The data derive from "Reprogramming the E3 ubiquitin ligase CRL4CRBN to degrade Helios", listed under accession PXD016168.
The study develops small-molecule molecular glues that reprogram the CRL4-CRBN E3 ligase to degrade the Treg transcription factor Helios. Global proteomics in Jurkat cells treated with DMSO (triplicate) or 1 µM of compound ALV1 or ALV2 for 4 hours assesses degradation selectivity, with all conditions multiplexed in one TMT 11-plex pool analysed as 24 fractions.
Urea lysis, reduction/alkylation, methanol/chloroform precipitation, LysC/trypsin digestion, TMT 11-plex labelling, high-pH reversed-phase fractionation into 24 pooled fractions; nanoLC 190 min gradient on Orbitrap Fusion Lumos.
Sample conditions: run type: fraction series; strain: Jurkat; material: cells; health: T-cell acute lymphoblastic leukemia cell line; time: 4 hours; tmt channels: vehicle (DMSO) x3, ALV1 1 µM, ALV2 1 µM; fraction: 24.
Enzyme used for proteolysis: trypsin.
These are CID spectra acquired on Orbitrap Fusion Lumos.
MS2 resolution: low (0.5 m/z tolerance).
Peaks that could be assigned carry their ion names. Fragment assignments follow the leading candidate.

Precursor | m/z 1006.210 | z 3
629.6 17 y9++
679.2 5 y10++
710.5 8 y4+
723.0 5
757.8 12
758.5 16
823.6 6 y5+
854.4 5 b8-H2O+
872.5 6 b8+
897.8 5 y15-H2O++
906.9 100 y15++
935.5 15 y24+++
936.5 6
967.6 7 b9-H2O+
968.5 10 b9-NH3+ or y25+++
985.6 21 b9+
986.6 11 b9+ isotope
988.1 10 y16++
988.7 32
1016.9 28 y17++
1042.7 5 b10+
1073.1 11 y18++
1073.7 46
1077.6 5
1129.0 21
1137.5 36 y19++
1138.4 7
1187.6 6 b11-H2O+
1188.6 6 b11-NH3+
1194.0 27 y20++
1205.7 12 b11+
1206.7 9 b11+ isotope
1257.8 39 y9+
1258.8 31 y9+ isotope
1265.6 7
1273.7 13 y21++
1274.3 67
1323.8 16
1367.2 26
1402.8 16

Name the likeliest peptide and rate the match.
NVASVC[+57.0215]LQIGYPTVASVPHSIINGYK[+229.1629] (0.99)

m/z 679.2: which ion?
Ion y10++ is the peak at m/z 679.2: the last 10 residues (VPHSIINGYK), charge 2+.